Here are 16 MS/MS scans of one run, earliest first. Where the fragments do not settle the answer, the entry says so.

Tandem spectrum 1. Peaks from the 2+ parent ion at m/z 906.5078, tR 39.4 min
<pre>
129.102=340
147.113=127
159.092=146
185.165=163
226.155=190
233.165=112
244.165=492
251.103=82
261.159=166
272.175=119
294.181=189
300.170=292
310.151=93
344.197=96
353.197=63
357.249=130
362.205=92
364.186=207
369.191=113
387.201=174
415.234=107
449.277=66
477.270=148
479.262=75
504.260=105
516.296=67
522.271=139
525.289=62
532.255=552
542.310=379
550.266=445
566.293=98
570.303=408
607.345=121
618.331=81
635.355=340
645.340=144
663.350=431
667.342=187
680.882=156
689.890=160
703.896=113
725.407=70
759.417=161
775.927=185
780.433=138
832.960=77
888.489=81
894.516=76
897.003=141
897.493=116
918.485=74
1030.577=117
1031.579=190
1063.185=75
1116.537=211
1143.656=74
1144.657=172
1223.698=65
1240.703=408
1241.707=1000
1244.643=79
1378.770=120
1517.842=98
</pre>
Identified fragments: y_1 +K = 147.11, y_2 +F = 294.18, y_4 +GQ = 479.26, y_5 +S = 566.29, y_6 +T = 667.34, y_11 = 1240.70, b_2 +FL = 261.16, b_3 +T = 362.21, b_5 +AH = 570.30, b_7 +PI = 780.43, b_9 +HL = 1030.58, b_10 +I = 1143.66, y_1-H2O = 129.10, b_3-H2O = 344.20, b_4-H2O = 415.23, a_2 = 233.17, a_5 = 542.31, TAH internal = 310.15, b_9+i = 1031.58, b_10+i = 1144.66, y_11+i = 1241.71
Peptide call: FLTAHPIHLITSGQFK at M+2, firm
Chemical formula: C86H132N22O21; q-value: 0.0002

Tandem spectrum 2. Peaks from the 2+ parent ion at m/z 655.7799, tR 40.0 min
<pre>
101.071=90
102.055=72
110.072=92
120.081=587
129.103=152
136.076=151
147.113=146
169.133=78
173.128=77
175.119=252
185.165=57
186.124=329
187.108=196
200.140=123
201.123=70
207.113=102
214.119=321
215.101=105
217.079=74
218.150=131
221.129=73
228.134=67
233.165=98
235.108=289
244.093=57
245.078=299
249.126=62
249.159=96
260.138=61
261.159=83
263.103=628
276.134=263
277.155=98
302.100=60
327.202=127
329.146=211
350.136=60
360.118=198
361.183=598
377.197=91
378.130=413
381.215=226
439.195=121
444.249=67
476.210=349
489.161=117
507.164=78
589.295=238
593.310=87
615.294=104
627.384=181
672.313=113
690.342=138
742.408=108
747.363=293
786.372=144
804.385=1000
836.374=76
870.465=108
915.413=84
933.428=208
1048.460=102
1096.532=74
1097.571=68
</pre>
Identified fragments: y_1 +R = 175.12, y_3 +GE = 361.18, y_4 +D = 476.21, y_5 +I = 589.30, y_6 +T = 690.34, y_7 +G = 747.36, y_8 +G = 804.39, y_9 +E = 933.43, y_10 +D = 1048.46, b_2 +S[Formyl]F = 263.10, b_3 +D = 378.13, y_8-H2O = 786.37, y_9-H2O = 915.41, b_3-H2O = 360.12, b_4-H2O = 489.16, a_2 = 235.11, a_3 = 350.14, EGG internal = 244.09, DE internal = 245.08, DEG internal = 302.10, imm(E) = 102.06, imm(F) = 120.08
Peptide call: S[Formyl]FDEGGTIDGER, fair; [Formyl]-SFDEGGTIDGER, speculative
The peaks do not settle the modification site.

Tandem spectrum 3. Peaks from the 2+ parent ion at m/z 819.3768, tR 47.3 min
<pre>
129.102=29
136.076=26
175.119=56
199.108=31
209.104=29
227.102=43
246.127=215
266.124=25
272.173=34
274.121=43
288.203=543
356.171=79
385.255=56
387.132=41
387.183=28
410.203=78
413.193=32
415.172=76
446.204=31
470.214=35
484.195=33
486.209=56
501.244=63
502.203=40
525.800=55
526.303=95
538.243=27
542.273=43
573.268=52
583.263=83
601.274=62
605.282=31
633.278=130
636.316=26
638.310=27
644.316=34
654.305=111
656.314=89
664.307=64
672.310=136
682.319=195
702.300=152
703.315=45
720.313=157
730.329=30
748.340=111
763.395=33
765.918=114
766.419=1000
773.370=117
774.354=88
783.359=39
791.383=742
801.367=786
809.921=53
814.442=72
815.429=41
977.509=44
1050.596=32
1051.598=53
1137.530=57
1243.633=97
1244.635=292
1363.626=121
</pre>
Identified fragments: y_1 +R = 175.12, y_2 +P = 272.17, y_3 +L = 385.26, y_8 = 814.44, y_9 +Y = 977.51, y_10 +C[Carbamidomethyl] = 1137.53, y_12 +PE = 1363.63, y_12^2 = 682.32, b_2 +C[Carbamidomethyl]L = 274.12, a_2 = 246.13, imm(Y) = 136.08
Peptide call: C[Carbamidomethyl]LPEC[Carbamidomethyl]YGGSLDLPR at M+1, good
Chemical formula: C69H109N19O23S2; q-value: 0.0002

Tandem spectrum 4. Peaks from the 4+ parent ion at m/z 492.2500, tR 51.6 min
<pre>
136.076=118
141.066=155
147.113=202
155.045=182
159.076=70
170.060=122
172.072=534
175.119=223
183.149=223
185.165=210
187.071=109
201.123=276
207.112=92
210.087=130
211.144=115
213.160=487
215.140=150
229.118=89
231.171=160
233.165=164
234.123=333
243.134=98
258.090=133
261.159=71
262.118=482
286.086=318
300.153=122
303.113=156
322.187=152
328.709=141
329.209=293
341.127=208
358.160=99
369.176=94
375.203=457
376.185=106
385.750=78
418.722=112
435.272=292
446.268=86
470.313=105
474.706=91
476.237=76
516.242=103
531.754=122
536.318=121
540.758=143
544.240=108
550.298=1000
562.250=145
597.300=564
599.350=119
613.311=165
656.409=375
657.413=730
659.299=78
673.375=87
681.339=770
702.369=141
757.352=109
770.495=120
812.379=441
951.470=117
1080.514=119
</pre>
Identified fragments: y_1 +K = 147.11, y_7 = 951.47, y_7^2 = 476.24, y_8 +E = 1080.51, y_8^2 = 540.76, y_9^2 +I = 597.30, b_2 +LD = 229.12, b_6 = 659.30, y_8-H2O^2 = 531.75, a_2 = 201.12
Peptide call: LDVESDIIETWKEMEK at M+1, tentative

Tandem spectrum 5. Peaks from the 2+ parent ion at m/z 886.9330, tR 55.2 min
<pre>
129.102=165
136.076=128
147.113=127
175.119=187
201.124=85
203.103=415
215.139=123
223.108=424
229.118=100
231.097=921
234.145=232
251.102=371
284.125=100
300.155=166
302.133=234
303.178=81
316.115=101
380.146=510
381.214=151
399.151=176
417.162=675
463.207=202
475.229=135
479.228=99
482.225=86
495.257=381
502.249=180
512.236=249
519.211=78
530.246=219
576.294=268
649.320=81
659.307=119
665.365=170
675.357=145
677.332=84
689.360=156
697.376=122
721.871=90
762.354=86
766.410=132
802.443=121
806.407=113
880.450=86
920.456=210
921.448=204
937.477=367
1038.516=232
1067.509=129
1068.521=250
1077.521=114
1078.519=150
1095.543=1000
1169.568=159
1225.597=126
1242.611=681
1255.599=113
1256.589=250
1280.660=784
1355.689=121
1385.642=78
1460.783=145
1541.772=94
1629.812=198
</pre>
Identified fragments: y_1 +K = 147.11, y_2 +S = 234.15, y_3 +F = 381.21, y_4 +N = 495.26, y_6 +GI = 665.37, y_7 +T = 766.41, y_8 +N = 880.45, y_9 +G = 937.48, y_10 +T = 1038.52, y_11 +G = 1095.54, y_12 +F = 1242.61, y_13 +L = 1355.69, y_15 +AD = 1541.77, b_2 +TE = 231.10, b_3 +A = 302.13, b_4 +D = 417.16, b_5 +L = 530.25, y_1-H2O = 129.10, y_9-NH3 = 920.46, y_11-H2O = 1077.52, y_11-NH3 = 1078.52, y_12-NH3 = 1225.60, b_3-H2O = 284.13, b_4-H2O = 399.15, b_5-H2O = 512.24, b_6-H2O = 659.31, a_2 = 203.10, a_5 = 502.25, DL-CO internal = 201.12, DL internal = 229.12, ADL internal = 300.16, EAD internal = 316.12
Peptide call: TEADLFGTGNTGINFSK at M+1, firm
Chemical formula: C77H118N20O28; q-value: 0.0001

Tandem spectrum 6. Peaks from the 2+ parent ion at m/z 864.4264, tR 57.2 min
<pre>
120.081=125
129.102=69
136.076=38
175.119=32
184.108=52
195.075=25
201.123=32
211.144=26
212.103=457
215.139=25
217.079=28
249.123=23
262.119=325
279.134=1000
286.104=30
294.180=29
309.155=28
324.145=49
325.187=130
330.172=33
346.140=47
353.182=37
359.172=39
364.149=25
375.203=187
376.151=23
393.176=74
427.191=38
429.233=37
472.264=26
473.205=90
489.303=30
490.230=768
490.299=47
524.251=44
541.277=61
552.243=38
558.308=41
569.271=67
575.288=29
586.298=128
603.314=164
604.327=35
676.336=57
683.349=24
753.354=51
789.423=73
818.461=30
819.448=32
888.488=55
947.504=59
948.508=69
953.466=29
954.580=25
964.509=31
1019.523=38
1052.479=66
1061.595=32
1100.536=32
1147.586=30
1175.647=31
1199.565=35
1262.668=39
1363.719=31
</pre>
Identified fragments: y_5 = 489.30, y_6 +D = 604.33, y_8 +TI = 818.46, y_9 +E = 947.50, y_12 +SN[Deamidated]I = 1262.67, y_13 +T = 1363.72, b_2 +DT = 217.08, b_3 +F = 364.15, y_1-H2O = 129.10, b_3-H2O = 346.14, imm(F) = 120.08, y_9+i = 948.51
Peptide call: DTFTSN[Deamidated]IETIDTGAIK at M+1, tentative

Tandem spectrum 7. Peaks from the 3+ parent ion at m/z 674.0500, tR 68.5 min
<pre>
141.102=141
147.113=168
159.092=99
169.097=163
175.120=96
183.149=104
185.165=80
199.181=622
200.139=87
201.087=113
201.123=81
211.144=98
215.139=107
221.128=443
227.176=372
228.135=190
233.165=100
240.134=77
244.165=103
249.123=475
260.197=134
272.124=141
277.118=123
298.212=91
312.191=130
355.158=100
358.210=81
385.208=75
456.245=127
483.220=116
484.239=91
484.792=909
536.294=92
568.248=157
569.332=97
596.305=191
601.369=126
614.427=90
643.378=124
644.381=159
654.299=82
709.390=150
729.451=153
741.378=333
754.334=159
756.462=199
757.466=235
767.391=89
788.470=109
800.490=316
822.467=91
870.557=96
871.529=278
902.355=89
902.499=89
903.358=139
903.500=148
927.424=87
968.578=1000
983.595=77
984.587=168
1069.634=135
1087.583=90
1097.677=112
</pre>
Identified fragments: y_1 +K = 147.11, y_2 +L = 260.20, y_5 +QIL = 614.43, y_6 +D = 729.45, y_7 +A = 800.49, y_8 +A = 871.53, y_9 +P = 968.58, y_9^2 = 484.79, y_10 +T = 1069.63, b_2 +II = 227.18, b_3 +A = 298.21, b_6 +EAA = 569.33, b_8 +N[Deamidated]G = 741.38, a_2 = 199.18, PA-CO internal = 141.10, PA internal = 169.10, PL-CO internal = 183.15, AE internal = 201.09, PL internal = 211.14, LT internal = 215.14, PAA internal = 240.13, AEA internal = 272.12, PLT internal = 312.19, IAEA internal = 385.21, PAADQ internal = 483.22, PAADQI internal = 596.31
Peptide call: IIAEAAN[Deamidated]GPLTPAADQILLK, good
Chemical formula: C91H154N22O29; Precursor mass error: +1.5 ppm; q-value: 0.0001

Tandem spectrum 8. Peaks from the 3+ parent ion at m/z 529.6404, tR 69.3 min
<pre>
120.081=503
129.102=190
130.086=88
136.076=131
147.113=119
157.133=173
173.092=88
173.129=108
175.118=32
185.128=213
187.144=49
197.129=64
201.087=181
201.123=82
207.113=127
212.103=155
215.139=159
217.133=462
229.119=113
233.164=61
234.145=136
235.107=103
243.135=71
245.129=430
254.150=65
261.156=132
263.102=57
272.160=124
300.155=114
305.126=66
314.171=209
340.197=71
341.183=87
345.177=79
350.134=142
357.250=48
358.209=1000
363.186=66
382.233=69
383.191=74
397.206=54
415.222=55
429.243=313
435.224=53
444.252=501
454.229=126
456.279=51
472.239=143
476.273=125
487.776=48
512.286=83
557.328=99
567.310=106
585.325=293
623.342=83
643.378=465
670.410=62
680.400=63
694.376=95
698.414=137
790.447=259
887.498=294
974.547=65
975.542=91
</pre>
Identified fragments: y_1 +K = 147.11, y_2 +N = 261.16, y_3 +P = 358.21, y_4 +A = 429.24, y_6 +IT = 643.38, y_7 +F = 790.45, y_8 +P = 887.50, y_8^2 = 444.25, b_2 +IA = 185.13, b_3 +E = 314.17, b_6 +LTG = 585.33, b_7 +L = 698.41, y_1-H2O = 129.10, y_1-NH3 = 130.09, y_3-H2O = 340.20, y_3-NH3 = 341.18, y_5-H2O = 512.29, b_6-H2O = 567.31, b_7-H2O = 680.40, a_2 = 157.13, a_6 = 557.33, a_7 = 670.41, TA internal = 173.09, LT-CO internal = 187.14, LT-H2O internal = 197.13, AE internal = 201.09, PN internal = 212.10, LT internal = 215.14, PF-CO internal = 217.13, EL internal = 243.14, PF internal = 245.13, LTG-H2O internal = 254.15, LTG internal = 272.16, AELT internal = 415.22, imm(F) = 120.08
Peptide call: IAELTGLPFITAPNK at M+2, firm
Chemical formula: C74H121N17O21; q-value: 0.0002

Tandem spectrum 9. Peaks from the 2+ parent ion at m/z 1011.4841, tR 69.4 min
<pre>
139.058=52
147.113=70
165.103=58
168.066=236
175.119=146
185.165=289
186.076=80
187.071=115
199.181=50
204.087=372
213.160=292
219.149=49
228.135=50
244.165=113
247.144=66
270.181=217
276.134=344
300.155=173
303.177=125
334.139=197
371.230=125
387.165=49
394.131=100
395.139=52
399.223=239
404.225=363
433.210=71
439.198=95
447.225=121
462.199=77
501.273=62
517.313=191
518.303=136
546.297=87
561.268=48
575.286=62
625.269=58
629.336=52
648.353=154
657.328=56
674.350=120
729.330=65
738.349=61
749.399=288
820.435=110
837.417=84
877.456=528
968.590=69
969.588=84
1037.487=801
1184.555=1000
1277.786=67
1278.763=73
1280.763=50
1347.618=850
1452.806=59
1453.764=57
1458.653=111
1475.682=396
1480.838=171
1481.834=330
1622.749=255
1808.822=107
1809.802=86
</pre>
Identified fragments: y_1 +R = 175.12, y_2 +Q = 303.18, y_3 +T = 404.23, y_4 +L = 517.31, y_5 +M = 648.35, y_6 +T = 749.40, y_7 +A = 820.44, y_8 +G = 877.46, y_9 +C[Carbamidomethyl] = 1037.49, y_10 +F = 1184.56, y_11 +Y = 1347.62, y_12 +Q = 1475.68, y_12^2 = 738.35, y_13 +F = 1622.75, y_15 +GE = 1808.82, b_2 +VL = 213.16, b_3 +G = 270.18, b_4 +E = 399.22, b_5 +F = 546.30, b_6 +Q = 674.35, b_7 +Y = 837.42, y_12-NH3 = 1458.65, y_12-H2O^2 = 729.33, b_6-NH3 = 657.33, a_2 = 185.17, a_4 = 371.23, GE internal = 187.07, FQ internal = 276.13, LGE internal = 300.16, GEF internal = 334.14, FQY internal = 439.20, LGEF internal = 447.23, GEFQ internal = 462.20
Peptide call: VLGEFQYFC[Carbamidomethyl]GATMLTQR at M+1, firm
Chemical formula: C90H137N23O26S2; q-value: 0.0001

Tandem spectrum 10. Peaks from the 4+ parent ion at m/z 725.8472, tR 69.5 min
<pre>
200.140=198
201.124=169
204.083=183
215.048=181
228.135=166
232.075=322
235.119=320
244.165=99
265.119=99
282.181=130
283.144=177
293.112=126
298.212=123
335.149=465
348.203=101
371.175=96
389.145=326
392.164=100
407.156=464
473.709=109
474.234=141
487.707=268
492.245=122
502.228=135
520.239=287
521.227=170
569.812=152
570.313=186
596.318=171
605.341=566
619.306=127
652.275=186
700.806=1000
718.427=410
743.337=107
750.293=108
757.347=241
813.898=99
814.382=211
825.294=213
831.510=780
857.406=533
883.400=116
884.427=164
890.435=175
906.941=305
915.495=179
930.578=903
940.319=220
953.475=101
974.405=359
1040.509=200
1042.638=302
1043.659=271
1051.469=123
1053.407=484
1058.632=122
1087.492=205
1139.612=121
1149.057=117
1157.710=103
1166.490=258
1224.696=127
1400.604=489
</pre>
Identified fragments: y_2 +C[Carbamidomethyl]R = 335.15, y_6 = 825.29, y_7 +D = 940.32, y_8 +L = 1053.41, y_9 +I = 1166.49, y_10^2 +H = 652.28, y_11 +P = 1400.60, y_11^2 = 700.81, y_12^2 +L = 757.35, y_13^2 +I = 813.90, y_14^2 +S = 857.41, y_15^2 +V = 906.94, b_2 +AC[Carbamidomethyl] = 232.08, b_7 = 814.38, b_8 +C[Carbamidomethyl] = 974.41, b_8^2 = 487.71, b_9 +I = 1087.49, a_2 = 204.08, LPH internal = 348.20, PLC[Carbamidomethyl] internal = 371.18
Peptide call: AC[Carbamidomethyl]EDKPLC[Carbamidomethyl]IVSILPHILDC[Carbamidomethyl]QSDC[Carbamidomethyl]R at M+1, firm
Chemical formula: C120H199N35O40S4; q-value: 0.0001

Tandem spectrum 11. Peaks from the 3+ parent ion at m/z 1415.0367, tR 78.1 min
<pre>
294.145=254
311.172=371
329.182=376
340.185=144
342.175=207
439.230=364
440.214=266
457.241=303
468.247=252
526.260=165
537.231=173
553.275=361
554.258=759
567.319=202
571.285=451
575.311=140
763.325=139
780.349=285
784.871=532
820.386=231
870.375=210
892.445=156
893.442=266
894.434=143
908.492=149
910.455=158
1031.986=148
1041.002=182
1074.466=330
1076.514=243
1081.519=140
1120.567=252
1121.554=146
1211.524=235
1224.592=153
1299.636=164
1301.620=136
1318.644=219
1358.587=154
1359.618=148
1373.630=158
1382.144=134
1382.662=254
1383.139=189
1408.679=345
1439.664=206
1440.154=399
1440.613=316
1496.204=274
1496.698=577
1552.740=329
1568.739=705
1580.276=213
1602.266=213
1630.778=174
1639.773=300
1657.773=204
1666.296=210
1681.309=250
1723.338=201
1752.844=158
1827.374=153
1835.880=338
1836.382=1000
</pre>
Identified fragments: y_7 = 870.38, y_9 +GF = 1074.47, y_10 +H = 1211.52, y_11 +F = 1358.59, y_13 +PL = 1568.74, y_13^2 = 784.87, y_14 +A = 1639.77, y_14^2 = 820.39, y_15 +L = 1752.84, y_24^2 = 1382.14, y_25^2 +D = 1439.66, y_26^2 +L = 1496.20, y_27^2 +I = 1552.74, y_28^2 +V = 1602.27, y_29^2 +Q = 1666.30, y_32^2 +PEI = 1835.88, b_3 +QTV = 329.18, b_4 +Q = 457.24, b_5 +N = 571.29, b_8 +PEI = 910.46, y_18-NH3^2 = 1031.99, y_24-NH3^2 = 1373.63, y_29-NH3^2 = 1657.77, y_32-NH3^2 = 1827.37, b_3-H2O = 311.17, b_4-H2O = 439.23, b_4-NH3 = 440.21, b_5-H2O = 553.28, b_5-NH3 = 554.26, b_7-NH3 = 780.35, b_8-H2O = 892.45, b_8-NH3 = 893.44, b_10-NH3 = 1120.57, precursor-NH3^3 = 1408.68, PEI internal = 340.19, VQN internal = 342.18, PEIQ internal = 468.25, y_25^2+i = 1440.15, y_26^2+i = 1496.70, y_32^2+i = 1836.38
Peptide call: QTVQNPEIQVILDQNQNQAAQQLAPLFHGFSC[Carbamidomethyl]SFQNK at M+2, tentative; QTVQNPEIQ[Deamidated]VILDQNQNQAAQQLAPLFHGFSC[Carbamidomethyl]SFQNK at M+1, speculative; QTVQNPEIQVILDQNQNQAAQQ[Deamidated]LAPLFHGFSC[Carbamidomethyl]SFQNK at M+1, speculative; QTVQNPEIQVILDQNQNQAAQ[Deamidated]QLAPLFHGFSC[Carbamidomethyl]SFQNK at M+1, speculative
The 1 Da shift has two readings: isotope or deamidation.

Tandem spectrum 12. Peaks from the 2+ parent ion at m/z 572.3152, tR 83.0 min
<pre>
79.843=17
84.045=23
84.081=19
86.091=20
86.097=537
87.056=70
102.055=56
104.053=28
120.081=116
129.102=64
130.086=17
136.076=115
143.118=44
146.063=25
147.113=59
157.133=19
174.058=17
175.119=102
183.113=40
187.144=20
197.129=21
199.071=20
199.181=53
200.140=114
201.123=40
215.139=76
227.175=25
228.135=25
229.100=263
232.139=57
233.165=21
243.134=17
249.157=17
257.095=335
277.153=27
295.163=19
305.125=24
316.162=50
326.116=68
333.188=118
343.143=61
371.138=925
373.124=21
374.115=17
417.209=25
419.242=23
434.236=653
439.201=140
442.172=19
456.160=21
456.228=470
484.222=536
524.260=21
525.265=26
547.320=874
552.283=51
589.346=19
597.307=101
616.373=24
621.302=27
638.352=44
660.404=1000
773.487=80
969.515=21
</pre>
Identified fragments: y_1 +R = 175.12, y_2 +G = 232.14, y_3 +T = 333.19, y_4 +T = 434.24, y_5 +I = 547.32, y_6 +L = 660.40, y_7 +I = 773.49, b_2 +C[Pyro-carbamidomethyl]L = 257.10, b_3 +N = 371.14, b_4 +I = 484.22, b_5 +L = 597.31, b_9 = 969.52, y_3-NH3 = 316.16, y_4-NH3 = 417.21, a_2 = 229.10, a_3 = 343.14, a_4 = 456.23, IT-CO internal = 187.14, IT-H2O internal = 197.13, IL-CO internal = 199.18, LN-CO internal = 200.14, IT internal = 215.14, IL internal = 227.18, LN internal = 228.14, imm(L/I) = 86.10, imm(N) = 87.06
Peptide call: C[Pyro-carbamidomethyl]LNILITTGR, fair

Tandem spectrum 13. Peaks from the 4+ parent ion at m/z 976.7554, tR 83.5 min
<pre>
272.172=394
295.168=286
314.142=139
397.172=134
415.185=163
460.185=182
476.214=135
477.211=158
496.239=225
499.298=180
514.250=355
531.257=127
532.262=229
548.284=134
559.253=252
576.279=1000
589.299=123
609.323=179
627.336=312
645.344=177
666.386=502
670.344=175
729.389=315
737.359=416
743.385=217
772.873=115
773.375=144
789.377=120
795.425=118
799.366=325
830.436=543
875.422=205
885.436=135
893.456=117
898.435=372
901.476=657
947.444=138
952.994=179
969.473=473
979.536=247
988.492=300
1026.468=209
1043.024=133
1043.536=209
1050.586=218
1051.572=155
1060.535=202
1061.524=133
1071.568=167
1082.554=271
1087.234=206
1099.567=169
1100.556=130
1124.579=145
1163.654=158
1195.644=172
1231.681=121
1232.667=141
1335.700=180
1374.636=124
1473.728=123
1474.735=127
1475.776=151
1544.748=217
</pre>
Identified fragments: y_2 +PR = 272.17, y_4 +NI = 499.30, y_6 +TE = 729.39, y_7 +T = 830.44, y_8 +A = 901.48, y_10 +GI = 1071.57, y_16^2 = 893.46, y_19^2 +EAV = 1043.02, y_20^2 +I = 1099.57, b_5 = 532.26, b_6 +L = 645.34, b_4-H2O = 415.19, b_5-H2O = 514.25, b_6-H2O = 627.34, PSQY internal = 476.21, PSQYI internal = 589.30
Peptide call: TETTVLPSQYITQEIIEAVVDKQEDGIATTENIPR at M+2, good
Chemical formula: C169H277N43O62; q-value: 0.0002

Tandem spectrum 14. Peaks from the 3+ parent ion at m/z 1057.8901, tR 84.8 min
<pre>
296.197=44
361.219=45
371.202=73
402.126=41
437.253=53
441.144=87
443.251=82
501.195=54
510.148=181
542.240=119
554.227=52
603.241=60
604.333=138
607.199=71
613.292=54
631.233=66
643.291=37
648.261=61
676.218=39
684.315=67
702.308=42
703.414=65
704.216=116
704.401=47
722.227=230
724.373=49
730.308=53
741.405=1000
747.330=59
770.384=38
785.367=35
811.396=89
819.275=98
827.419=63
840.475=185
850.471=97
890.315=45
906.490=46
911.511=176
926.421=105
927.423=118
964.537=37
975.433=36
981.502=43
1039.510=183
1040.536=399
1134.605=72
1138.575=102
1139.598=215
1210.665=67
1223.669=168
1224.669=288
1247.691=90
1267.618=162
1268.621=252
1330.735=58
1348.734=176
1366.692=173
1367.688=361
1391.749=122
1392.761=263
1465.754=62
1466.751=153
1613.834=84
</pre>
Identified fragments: y_3 +SVR = 361.22, y_6 +PPW = 741.41, y_6^2 = 371.20, y_7 +V = 840.48, y_8 +A = 911.51, y_11 +AVE = 1210.67, b_4 = 443.25, b_7 +PET = 770.38, b_8 +G = 827.42, b_11 +PPL = 1134.61, b_12 +L = 1247.69, b_13 +T = 1348.73, y_6-NH3 = 724.37, b_3-H2O = 296.20, b_13-H2O = 1330.74
Peptide call: LSIEPETGPPLLTPLSEDAAVEAVPPWSVR at M+1, good
Chemical formula: C144H228N34O46; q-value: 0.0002

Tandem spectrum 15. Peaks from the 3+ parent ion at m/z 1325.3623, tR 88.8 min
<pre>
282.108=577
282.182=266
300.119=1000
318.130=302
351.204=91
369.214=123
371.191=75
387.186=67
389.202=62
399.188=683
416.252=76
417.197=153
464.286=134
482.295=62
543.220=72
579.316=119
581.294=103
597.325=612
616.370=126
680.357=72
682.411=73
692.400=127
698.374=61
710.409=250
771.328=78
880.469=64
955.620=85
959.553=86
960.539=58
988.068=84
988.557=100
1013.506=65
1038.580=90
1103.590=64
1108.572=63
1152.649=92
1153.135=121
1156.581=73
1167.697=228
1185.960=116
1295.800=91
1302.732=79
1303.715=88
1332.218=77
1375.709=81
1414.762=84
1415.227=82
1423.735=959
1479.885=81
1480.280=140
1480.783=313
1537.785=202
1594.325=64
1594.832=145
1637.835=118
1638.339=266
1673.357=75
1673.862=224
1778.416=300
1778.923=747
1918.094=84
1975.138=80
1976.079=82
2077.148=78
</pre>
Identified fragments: y_4 = 416.25, y_6 +SL = 616.37, y_9 +LLI = 955.62, y_11 +PD = 1167.70, y_12 +K = 1295.80, y_14 +AI = 1479.89, y_18 = 1918.09, y_18^2 = 959.55, y_19 +G = 1975.14, y_19^2 = 988.07, y_20^2 +T = 1038.58, y_22^2 +VE = 1152.65, y_27^2 = 1423.74, y_28^2 +I = 1480.28, y_29^2 +D = 1537.79, y_30^2 +I = 1594.33, y_31^2 +S = 1637.84, y_32^2 +A = 1673.36, y_34^2 +PI = 1778.42, b_3 +DTT = 318.13, b_4 +V = 417.20, b_7 +PIA = 698.37, b_10 +SID = 1013.51, b_34^2 = 1778.92, y_27-H2O^2 = 1414.76, y_27-NH3^2 = 1415.23, b_3-H2O = 300.12, b_4-H2O = 399.19, b_7-H2O = 680.36, b_9-H2O = 880.47, b_11-H2O = 1108.57, a_4 = 389.20, PIA internal = 282.18, PIAS internal = 369.21, ASID internal = 387.19, PIASI internal = 482.30, PSGWD internal = 543.22, PIASID internal = 597.33, y_28^2+i = 1480.78, y_30^2+i = 1594.83, y_31^2+i = 1638.34, y_32^2+i = 1673.86
Peptide call: DTTVPIASIDIPSGWDVETGPPEDAIKPDLLISLTAPK at M+2, good
Chemical formula: C179H287N41O60; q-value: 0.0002

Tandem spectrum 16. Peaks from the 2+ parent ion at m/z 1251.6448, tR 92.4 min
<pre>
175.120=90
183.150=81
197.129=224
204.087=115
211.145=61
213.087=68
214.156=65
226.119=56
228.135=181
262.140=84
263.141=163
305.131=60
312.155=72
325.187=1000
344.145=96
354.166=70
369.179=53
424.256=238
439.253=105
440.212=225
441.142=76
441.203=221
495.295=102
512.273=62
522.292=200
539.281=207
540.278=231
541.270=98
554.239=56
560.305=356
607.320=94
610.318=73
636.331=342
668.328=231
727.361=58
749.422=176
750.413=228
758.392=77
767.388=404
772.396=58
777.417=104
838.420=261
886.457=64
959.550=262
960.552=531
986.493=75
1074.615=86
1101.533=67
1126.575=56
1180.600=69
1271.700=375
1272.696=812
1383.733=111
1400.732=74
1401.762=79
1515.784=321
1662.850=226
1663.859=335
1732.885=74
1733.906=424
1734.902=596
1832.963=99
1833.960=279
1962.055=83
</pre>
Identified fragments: y_2 +DK = 262.14, y_4 +FL = 522.29, y_5 +N = 636.33, y_6 +L = 749.42, y_8 +PL = 959.55, y_11 +PTN[Deamidated] = 1272.70, y_12 +Q = 1400.73, y_13 +D = 1515.78, y_13^2 = 758.39, y_14 +F = 1662.85, y_15 +A = 1733.91, y_16 +V = 1832.96, b_3 +DID = 344.15, b_4 +P = 441.20, b_6 +VQ = 668.33, b_7 +V = 767.39, b_8 +A = 838.42, y_12-NH3 = 1383.73, DPV internal = 312.16, PVQ internal = 325.19, PVQV internal = 424.26, DPVQ internal = 440.21, PVQVA internal = 495.30, y_8+i = 960.55, y_14+i = 1663.86, y_15+i = 1734.90, y_16+i = 1833.96
Peptide call: DIDPVQVAFDQPTN[Deamidated]PLLNFLDK at M+2, tentative; DIDPVQVAFDQ[Deamidated]PTNPLLNFLDK at M+2, speculative

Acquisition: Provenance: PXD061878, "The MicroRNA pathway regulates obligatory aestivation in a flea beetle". Derived from Psylliodes chrysocephalus. Experimental condition: material: whole body, adult females (pool of 4). Proteolysis was carried out with trypsin. How were the spectra acquired? On Q Exactive, using HCD.